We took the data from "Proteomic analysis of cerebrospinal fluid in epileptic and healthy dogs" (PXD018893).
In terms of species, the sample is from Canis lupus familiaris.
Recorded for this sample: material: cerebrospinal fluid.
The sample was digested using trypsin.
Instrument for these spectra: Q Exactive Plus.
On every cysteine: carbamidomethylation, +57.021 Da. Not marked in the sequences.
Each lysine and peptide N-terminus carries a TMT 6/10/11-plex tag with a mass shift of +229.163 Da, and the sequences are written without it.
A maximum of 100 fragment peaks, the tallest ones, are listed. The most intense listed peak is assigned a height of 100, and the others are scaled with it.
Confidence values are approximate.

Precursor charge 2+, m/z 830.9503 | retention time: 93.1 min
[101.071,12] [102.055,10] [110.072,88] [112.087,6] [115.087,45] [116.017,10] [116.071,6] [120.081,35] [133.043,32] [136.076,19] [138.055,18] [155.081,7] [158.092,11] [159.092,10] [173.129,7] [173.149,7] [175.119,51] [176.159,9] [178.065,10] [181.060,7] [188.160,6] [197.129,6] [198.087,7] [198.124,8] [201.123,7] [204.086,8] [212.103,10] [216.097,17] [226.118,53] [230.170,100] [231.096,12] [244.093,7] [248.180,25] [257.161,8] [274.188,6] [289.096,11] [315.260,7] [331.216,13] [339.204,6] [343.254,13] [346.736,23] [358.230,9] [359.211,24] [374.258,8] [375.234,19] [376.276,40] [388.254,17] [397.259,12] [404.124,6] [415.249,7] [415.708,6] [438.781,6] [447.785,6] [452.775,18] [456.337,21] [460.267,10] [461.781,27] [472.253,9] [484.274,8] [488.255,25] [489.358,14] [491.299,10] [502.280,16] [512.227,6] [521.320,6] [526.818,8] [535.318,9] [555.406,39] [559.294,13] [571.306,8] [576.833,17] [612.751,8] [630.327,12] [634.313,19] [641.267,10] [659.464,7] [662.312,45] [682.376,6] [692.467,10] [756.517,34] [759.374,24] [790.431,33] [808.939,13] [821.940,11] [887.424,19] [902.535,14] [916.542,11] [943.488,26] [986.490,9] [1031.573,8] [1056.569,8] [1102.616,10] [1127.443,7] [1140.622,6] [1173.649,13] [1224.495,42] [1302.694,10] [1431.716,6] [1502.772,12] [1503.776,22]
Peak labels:
- 175.119: y1+ +R
- 274.188: y2+ +V
- 375.234: y3+ +T
- 902.535: y8+
- 1031.573: y9+ +E
- 1102.616: y10+ +A
- 1173.649: y11+ +A
- 1302.694: y12+ +E
- 359.211: b1+ +E
- 488.255: b2+ +E
- 559.294: b3+ +A
- 630.327: b4+ +A
- 759.374: b5+ +E
- 943.488: b7+ +AL
- 1056.569: b8+ +L
- 158.092: y1-NH3+
- 257.161: y2-NH3+
- 331.216: a1+
- 460.267: a2+
- 821.940: parent-H2O++
- 102.055: E immonium
- 112.087: R-NH3 immonium
- 230.170: intact tag
Sequence: EEAAEALLTETVR (high, 99%)
Monoisotopic mass: 1659.8882 Da
Bond coverage: 10 of 12
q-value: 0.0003
Measured neutral mass: 1659.886 Da
Order not fixed by the main ion series: A6-L7, T9-E10